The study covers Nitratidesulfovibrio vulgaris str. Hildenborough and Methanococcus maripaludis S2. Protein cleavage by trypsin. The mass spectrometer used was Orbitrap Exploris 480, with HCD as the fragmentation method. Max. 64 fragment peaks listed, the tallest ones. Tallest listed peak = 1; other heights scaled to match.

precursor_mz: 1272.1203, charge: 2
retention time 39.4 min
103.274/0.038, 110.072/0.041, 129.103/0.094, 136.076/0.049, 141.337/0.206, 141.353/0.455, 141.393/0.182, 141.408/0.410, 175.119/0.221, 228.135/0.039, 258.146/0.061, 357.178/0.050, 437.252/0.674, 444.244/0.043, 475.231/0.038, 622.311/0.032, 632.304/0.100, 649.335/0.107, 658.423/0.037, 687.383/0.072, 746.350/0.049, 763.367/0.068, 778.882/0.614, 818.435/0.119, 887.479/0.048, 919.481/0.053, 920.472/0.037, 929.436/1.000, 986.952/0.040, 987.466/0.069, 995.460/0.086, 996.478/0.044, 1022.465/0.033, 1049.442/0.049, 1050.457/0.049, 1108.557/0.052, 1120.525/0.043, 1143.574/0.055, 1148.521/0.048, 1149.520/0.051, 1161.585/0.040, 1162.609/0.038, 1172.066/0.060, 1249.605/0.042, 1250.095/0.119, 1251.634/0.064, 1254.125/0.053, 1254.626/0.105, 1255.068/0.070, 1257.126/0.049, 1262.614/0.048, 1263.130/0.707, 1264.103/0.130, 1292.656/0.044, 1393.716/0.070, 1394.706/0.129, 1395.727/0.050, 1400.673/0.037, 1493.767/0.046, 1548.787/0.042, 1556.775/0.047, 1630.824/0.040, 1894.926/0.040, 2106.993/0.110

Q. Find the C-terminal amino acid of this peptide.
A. Arginine (R).

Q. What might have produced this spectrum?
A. SLGISIDWDREYITMNPDYVR
P(correct): 0.99
Could also be: n/a

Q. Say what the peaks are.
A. {"136.076": "imm Y", "175.119": "y1", "258.146": "b3", "437.252": "y3", "632.304": "y5-NH3", "649.335": "y5", "746.350": "y6-NH3", "763.367": "y6", "778.882": "y12++", "929.436": "y14++", "986.952": "y15++", "987.466": "b9", "995.460": "y8", "996.478": "b17++", "1108.557": "y9", "1143.574": "b10", "1172.066": "y19++", "1254.626": "b11-H2O", "1263.130": "prec-H2O++", "1400.673": "y11", "1548.787": "b13", "1556.775": "y12", "1894.926": "b16", "2106.993": "b18"}

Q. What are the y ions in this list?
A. y1, y3, y5, y6, y8, y9, y11, y12, y14, y15 and y19.

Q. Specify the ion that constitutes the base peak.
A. m/z 929.436 = y14++; the last 14 residues (WDREYITMNPDYVR), charge 2+.

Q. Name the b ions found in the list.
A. b3, b9, b10, b13, b16, b17 and b18.

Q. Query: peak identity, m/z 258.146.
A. For m/z 258.146, the assignment is b3: the first 3 residues (SLG), charge 1+.